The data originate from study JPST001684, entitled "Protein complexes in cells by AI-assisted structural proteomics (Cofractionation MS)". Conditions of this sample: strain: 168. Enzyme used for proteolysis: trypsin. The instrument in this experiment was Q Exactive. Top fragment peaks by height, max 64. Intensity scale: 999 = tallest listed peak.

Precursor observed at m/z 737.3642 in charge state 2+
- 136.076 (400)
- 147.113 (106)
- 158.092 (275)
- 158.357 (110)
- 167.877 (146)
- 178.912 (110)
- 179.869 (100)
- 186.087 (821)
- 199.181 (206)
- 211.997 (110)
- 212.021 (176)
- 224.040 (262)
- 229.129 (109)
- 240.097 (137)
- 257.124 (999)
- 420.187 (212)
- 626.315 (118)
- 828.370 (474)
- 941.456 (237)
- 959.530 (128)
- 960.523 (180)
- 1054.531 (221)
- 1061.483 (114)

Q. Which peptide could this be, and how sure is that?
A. NAAYLISN(deam)GYGTTK
Probability: 0.95

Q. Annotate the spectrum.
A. Imm-Y at 136.076, y1 at 147.113, a2 at 158.092, b2 at 186.087, a3 at 229.129, b3-NH3 at 240.097, b3 at 257.124, b4 at 420.187, y6 at 626.315, y8 at 828.370, y9 at 941.456, y10 at 1054.531